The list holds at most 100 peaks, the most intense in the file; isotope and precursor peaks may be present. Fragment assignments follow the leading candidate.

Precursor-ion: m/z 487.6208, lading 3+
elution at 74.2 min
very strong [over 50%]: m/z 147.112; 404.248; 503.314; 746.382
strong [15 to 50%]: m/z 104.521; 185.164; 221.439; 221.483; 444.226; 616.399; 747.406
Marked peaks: 147.11 -> y1; 404.25 -> y4; 503.31 -> y5; 616.40 -> y6; 746.38 -> b7; 444.23 -> b4-NH3
Best hit: KFANIGDVIVASVK
Assignment confidence: 0.90
Modifications: none | Calculated mass: 1459.8399 Da | Precursor error: +0.5 ppm | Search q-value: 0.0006 | Protein match: Large ribosomal subunit protein uL14 (rplN, Q04MM6) | Position in protein: 31-44 | Taxon: Streptococcus pneumoniae | Order taken from the database: K1-D7, A11-V13

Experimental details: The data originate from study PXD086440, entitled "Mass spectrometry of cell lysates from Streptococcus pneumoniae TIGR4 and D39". Species listed for the study: Streptococcus pneumoniae TIGR4 and Streptococcus pneumoniae D39. Sample conditions: strain: D39; genotype: wild type; material: cell lysate; extract: size-exclusion fractions 4-5, >10 kDa, SDS-PAGE band. Digestion enzyme: trypsin. Run on Q Exactive HF, fragmented with HCD.